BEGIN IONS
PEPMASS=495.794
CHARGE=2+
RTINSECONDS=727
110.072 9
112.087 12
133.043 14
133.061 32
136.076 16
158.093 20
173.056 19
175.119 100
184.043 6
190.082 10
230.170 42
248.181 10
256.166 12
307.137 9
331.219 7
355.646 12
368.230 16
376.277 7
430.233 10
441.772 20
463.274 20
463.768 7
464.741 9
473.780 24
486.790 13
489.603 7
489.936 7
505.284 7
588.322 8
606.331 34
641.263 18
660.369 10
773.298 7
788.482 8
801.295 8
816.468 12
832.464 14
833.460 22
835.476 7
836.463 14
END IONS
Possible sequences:
1) (+229.16)-TSSTPLR (confidence 90%)
Mods: a TMT 6/10/11-plex tag on the N-terminus
Molecular formula: C39[13C]4H76N11[15N]O14
Theoretical neutral mass: 989.5708 Da
Backbone bonds with an ion: 4 of 6
Taxon: Oceanidesulfovibrio marinus
Residues whose order the peaks leave open: P5-L6
Peak identities:
175.119 → y1
660.369 → y6
331.219 → b1
505.284 → b3
606.331 → b4
816.468 → b6
158.093 → y1-NH3
368.230 → y3-NH3
588.322 → b4-H2O
486.790 → p-H2O++
112.087 → imm. R-NH3
230.170 → intact tag

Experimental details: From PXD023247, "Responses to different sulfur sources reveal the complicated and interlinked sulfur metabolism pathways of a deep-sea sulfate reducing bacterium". The sample under study is from Oceanidesulfovibrio marinus. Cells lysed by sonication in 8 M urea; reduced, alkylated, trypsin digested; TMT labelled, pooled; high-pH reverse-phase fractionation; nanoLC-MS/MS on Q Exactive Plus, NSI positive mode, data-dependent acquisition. Recorded for this sample: run type: fraction series; strain: CS1; material: cells. Proteolytic enzyme: trypsin. Instrument: Q Exactive Plus, HCD.